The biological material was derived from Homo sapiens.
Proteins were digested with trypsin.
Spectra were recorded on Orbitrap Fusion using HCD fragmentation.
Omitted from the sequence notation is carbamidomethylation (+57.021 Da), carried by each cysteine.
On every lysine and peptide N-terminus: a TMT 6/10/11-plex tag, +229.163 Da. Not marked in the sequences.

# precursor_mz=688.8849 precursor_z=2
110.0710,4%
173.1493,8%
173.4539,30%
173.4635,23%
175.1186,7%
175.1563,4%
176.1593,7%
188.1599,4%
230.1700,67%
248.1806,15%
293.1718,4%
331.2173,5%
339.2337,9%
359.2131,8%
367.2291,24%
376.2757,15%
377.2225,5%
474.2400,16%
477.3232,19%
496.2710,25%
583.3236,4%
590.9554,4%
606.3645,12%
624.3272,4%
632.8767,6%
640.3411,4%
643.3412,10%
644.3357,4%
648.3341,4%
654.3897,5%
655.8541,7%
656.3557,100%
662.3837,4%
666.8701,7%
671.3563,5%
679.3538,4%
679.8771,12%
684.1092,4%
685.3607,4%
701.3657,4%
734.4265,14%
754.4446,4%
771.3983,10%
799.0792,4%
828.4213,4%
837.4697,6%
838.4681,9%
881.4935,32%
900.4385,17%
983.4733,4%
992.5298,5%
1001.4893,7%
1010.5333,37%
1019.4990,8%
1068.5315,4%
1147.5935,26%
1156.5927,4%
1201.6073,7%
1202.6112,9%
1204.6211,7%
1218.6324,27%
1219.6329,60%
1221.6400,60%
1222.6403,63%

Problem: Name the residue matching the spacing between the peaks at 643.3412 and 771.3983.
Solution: The interval measures 128.0571 and matches glutamine (Q), residue mass 128.0586.

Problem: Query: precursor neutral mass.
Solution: Neutral mass: 1375.755 Da; formula: (m/z − 1.00728) × 2.

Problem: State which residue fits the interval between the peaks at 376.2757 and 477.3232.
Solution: The step is 101.0475; threonine (T) has residue mass 101.0477 and matches it.

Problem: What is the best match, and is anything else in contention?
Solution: HEFQETK
Probability: 99%

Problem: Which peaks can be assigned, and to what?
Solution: 110.0710 -> imm. H, 230.1700 -> whole tag, 339.2337 -> a1, 367.2291 -> b1, 376.2757 -> y1, 477.3232 -> y2, 496.2710 -> b2, 606.3645 -> y3, 643.3412 -> b3, 679.8771 -> precursor-H2O²⁺, 734.4265 -> y4, 771.3983 -> b4, 881.4935 -> y5, 900.4385 -> b5, 983.4733 -> b6-H2O, 992.5298 -> y6-H2O, 1001.4893 -> b6, 1010.5333 -> y6

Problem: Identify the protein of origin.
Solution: Cilia- and flagella-associated protein 157 (CFAP157, Q5JU67), residues 128 to 134.

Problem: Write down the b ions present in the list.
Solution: b1, b2, b3, b4, b5 and b6.

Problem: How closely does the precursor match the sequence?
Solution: Taking 688.8824 as the calculated m/z, the error equals +3.7 ppm.

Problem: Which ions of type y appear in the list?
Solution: y1, y2, y3, y4, y5 and y6.